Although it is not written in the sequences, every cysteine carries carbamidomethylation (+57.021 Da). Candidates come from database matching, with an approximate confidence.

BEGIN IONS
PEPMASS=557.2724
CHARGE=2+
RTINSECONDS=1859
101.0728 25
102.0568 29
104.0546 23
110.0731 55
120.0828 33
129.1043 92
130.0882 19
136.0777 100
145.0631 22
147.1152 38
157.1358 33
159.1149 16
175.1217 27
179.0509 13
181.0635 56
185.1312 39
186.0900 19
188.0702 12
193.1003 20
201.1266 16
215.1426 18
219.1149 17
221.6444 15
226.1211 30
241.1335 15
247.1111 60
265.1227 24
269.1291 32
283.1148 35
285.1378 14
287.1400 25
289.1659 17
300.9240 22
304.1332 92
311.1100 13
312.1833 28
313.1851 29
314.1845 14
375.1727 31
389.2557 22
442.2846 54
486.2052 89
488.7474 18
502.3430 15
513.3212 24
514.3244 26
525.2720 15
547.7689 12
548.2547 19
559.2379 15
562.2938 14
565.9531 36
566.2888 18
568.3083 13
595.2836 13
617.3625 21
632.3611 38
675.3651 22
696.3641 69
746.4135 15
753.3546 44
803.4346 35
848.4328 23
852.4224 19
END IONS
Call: M(ox)YGAIEAGGTK
Confidence in the match: almost certain, 99%
Mods: oxidation on M1
Formula: C47H76N12O17S
Calculated monoisotopic mass: 1112.5172 Da
Error: +11.7 ppm
Explained intensity: 33%
Cleavages seen: 5 of 10
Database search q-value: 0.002
Source protein: Fructokinase (RAK27_00030, A0AAW9K0W6)
Location: 2-12
Residues whose order the peaks leave open: M1-Y2, E6-T10
Ion assignments:
147.12  y1
562.29  y6
675.37  y7
746.41  y8
803.43  y9
311.11  b2
129.10  y1-H2O
130.09  y1-NH3
247.11  b2-CH4SO
304.13  b3-CH4SO
375.17  b4-CH4SO
283.11  a2
525.27  p-CH4SO++
102.06  immonium E
104.05  immonium M
136.08  immonium Y

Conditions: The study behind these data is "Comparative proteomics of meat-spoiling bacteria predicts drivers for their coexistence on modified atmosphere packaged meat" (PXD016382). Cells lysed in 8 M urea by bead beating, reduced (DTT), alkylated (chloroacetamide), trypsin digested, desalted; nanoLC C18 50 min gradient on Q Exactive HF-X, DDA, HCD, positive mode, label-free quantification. Recorded for this sample: material: bacterial cells; medium: meat simulation medium; time: exponential growth phase. Digestion: trypsin. Spectra from Q Exactive HF-X, fragmentation method HCD.